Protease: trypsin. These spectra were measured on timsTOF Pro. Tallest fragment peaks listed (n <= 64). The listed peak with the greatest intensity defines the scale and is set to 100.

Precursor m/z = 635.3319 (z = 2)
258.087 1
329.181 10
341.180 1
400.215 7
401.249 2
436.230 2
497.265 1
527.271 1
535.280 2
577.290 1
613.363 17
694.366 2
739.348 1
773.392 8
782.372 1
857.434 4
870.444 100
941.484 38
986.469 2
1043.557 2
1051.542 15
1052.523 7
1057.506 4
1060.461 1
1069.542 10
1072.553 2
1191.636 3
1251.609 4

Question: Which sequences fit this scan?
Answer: SLQAPC[Carbamidomethyl]PDIIR [high]

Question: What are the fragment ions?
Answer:
258.087 → internal PC[Carbamidomethyl]
329.181 → b3
400.215 → b4
497.265 → b5
535.280 → y9(2+)
613.363 → y5
773.392 → y6
870.444 → y7
941.484 → y8
1051.542 → y9-H2O
1052.523 → y9-NH3
1069.542 → y9

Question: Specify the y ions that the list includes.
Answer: y5, y6, y7, y8 and y9.

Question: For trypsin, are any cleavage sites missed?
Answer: None present.

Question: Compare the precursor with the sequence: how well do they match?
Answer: The error is -4.3 ppm, given a calculated m/z of 635.3346.

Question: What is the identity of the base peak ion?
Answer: Assignment for m/z 870.444: y7, i.e. the last 7 residues (PCPDIIR), charge 1+.